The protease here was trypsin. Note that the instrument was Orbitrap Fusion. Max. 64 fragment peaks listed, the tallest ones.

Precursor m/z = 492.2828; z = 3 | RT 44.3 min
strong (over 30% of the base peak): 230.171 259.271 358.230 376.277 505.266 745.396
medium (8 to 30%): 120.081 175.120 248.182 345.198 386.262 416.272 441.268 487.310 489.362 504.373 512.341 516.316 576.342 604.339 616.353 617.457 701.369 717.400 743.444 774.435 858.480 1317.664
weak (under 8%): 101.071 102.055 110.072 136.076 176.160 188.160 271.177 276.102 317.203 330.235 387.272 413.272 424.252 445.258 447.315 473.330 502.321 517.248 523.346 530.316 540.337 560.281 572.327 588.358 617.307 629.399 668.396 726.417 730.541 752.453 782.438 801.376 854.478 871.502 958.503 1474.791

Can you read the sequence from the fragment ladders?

The 3+ precursor at m/z 492.2828 corresponds to a neutral mass of 1473.827 Da.

y series read C-terminus first; origin at water plus a proton (19.018):
y1 175.120: +156.102 = R
y3 387.272: +212.152 = a mass that would fit L/I + V
y4 516.316: +129.044 = E
y5 629.399: +113.083 = L/I
y6 743.444: +114.045 = N
y7 871.502: +128.058 = Q
MH+ - last y ion: 603.33 = an unresolved gap

With a proton (1.007) as the starting point, the b ladder from the N-terminus reads:
b1 358.230: +357.223 = Q with the terminal +229.16
b2 505.266: +147.036 = M(+15.99)
b3 604.339: +99.073 = V

Together the steps give [TMT6plex]-QM[Oxidation]VQNLE(212.152 Da)R, with each open stretch written as its mass. L = Leu or Ile.

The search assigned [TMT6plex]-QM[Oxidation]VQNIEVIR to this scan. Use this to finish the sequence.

Gap 212.152 -> VI (212.152)
The whole peptide comes to 1473.818 Da, against 1473.827 measured.

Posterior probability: 90%
Fragment ions:
230.171: whole tag
505.266: b2+
358.230: b1+
516.316: y4+
743.444: y6+
175.120: y1+
604.339: b3+
576.342: a3+
441.268: b2-CH4SO+
629.399: y5+
102.055: Imm-E
387.272: y3+
330.235: a1+
668.396: b4-CH4SO+
854.478: y7-NH3+
271.177: y2-NH3+
726.417: y6-NH3+
101.071: Imm-Q
540.337: b3-CH4SO+
782.438: b5-CH4SO+
871.502: y7+